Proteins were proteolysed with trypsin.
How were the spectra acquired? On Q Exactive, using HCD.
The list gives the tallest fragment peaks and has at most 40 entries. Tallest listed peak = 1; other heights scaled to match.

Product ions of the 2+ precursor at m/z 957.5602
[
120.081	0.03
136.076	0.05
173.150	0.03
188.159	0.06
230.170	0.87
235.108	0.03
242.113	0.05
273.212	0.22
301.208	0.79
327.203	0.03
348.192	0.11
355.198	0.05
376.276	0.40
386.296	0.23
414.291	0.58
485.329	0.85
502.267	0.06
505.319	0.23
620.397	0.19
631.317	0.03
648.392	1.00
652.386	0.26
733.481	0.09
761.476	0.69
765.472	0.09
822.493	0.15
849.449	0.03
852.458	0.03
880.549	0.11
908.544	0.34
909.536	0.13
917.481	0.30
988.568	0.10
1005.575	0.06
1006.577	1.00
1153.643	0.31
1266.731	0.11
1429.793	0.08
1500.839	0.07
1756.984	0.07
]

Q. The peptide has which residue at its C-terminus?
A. Lysine, i.e. K.

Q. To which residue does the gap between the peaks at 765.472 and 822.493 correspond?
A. Gap: 57.021 | Match: glycine (G) | Residue mass: 57.021

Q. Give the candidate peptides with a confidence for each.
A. (tmt)-AIAYLFPSGLFEK(tmt)
Match probability: 0.99

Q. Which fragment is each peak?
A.
120.081  imm F
136.076  imm Y
230.170  tag ion
235.108  internal AY
242.113  internal PSG
273.212  a1
301.208  b1
348.192  internal IAY
355.198  internal PSGL
376.276  y1
386.296  a2
414.291  b2
485.329  b3
502.267  internal PSGLF
505.319  y2
620.397  a4
648.392  b4
652.386  y3
733.481  a5
761.476  b5
765.472  y4
822.493  y5
880.549  a6
908.544  b6
988.568  y7-H2O
1006.577  y7
1153.643  y8
1266.731  y9
1429.793  y10
1500.839  y11

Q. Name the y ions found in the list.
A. y1, y2, y3, y4, y5, y7, y8, y9, y10 and y11.

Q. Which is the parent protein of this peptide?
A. Small ribosomal subunit protein uS9m (MRPS9, P82933), residues 107 to 119.

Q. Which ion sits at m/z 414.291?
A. That peak, m/z 414.291, is b2: the first 2 residues (AI), charge 1+.